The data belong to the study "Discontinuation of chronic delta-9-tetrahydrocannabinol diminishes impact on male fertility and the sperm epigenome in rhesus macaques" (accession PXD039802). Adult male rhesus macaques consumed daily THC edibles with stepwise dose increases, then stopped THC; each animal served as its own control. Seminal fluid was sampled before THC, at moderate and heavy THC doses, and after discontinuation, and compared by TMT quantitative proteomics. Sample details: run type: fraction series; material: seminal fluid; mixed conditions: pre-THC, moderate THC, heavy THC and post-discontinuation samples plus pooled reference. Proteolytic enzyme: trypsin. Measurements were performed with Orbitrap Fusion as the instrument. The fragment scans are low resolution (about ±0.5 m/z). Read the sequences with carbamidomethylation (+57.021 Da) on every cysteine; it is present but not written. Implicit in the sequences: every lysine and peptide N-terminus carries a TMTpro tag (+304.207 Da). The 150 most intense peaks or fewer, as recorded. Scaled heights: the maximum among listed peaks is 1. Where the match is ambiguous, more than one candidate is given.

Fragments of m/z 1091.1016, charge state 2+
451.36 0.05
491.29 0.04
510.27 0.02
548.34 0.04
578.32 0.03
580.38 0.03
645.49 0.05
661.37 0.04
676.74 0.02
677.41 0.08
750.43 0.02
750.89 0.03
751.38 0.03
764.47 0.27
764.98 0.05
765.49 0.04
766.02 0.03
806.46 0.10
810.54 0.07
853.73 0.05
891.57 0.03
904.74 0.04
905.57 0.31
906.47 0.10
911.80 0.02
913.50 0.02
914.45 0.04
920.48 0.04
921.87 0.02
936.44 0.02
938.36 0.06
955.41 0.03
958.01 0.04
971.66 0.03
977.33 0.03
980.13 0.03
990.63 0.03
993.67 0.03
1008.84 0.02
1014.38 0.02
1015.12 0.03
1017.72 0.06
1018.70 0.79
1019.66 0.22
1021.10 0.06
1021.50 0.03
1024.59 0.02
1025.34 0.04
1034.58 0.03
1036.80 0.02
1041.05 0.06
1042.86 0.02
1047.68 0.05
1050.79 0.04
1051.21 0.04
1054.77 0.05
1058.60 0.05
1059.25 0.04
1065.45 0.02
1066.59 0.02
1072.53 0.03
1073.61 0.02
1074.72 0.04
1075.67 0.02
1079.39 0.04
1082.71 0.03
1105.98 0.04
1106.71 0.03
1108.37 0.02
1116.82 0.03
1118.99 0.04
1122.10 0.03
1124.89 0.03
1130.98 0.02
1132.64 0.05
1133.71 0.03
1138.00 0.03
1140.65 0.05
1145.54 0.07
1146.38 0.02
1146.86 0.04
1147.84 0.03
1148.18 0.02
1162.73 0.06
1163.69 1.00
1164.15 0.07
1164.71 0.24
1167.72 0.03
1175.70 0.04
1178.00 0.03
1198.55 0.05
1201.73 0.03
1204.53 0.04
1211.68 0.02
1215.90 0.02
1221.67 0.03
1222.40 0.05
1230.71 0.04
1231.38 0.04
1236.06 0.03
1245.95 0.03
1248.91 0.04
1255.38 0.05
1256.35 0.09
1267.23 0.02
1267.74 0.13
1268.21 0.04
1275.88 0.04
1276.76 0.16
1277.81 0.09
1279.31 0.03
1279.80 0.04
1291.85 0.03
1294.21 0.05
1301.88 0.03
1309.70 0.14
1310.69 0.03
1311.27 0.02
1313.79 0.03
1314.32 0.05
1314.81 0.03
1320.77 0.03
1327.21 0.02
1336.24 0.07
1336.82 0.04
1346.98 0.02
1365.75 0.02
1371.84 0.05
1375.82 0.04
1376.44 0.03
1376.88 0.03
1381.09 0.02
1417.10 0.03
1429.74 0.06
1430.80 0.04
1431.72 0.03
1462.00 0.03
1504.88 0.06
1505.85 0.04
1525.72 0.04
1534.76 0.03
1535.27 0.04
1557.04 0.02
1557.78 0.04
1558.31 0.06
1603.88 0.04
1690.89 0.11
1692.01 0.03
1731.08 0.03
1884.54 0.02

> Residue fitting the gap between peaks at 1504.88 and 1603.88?
That is a gap of 99.00, so it matches valine (V) (residue mass 99.07).

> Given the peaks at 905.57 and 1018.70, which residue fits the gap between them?
The two peaks differ by 113.13; this matches leucine or isoleucine (L/I), residue mass 113.08.

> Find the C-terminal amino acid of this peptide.
Lysine, i.e. K.

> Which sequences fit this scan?
WSVEVIPQQTEEK, probability 99%

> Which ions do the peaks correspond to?
451.36 y1; 580.38 y2; 810.54 y4; 1066.59 y6; 1163.69 y7; 1276.76 y8; 1375.82 y9; 1504.88 y10; 1603.88 y11; 1690.89 y12; 491.29 b1; 578.32 b2; 677.41 b3; 806.46 b4; 905.57 b5; 1018.70 b6; 1371.84 b9; 906.47 b5 13C; 1019.66 b6 13C; 1277.81 y8 13C; 1505.85 y10 13C; 1692.01 y12 13C

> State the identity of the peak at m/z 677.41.
What appears at m/z 677.41 is b3, namely the first 3 residues (WSV), charge 1+.

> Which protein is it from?
Diacylglycerol kinase (DGKA, A0A1D5Q1X3), residues 553 to 565; number of other genes with the same peptide: 1.

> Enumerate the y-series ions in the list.
y1, y2, y4, y6, y7, y8, y9, y10, y11 and y12.